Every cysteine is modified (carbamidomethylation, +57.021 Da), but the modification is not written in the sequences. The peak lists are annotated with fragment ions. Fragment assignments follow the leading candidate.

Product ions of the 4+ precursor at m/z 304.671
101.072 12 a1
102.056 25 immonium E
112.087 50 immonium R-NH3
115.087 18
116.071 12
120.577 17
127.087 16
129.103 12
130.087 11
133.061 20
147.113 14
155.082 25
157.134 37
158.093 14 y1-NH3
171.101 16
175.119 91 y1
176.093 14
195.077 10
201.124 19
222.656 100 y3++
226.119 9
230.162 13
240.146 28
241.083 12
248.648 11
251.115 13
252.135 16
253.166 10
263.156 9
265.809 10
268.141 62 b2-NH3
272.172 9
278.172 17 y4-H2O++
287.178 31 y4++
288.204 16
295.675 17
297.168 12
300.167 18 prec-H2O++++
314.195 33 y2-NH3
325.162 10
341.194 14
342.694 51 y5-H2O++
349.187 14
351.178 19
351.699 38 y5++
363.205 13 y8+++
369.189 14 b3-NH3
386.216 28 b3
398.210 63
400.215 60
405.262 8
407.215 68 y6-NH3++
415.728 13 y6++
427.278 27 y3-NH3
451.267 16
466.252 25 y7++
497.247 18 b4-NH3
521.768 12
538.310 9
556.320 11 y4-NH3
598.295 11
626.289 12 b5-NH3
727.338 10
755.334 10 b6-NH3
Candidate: QRTQEELRR
Reliability: 0.99
Molecular formula: C48H86N20O17
Protein: Desmoplakin (DSP, P15924)
Position in protein: 1648-1656
Organism: Homo sapiens

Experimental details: The material is from Homo sapiens. Recorded for this sample: material: stimulated saliva; extract: LysC and trypsin digest; method: nano-LC C18 reversed phase, Q Exactive HF, top12 DDA HCD. Peptides were produced with trypsin as the protease. Fragmented using HCD.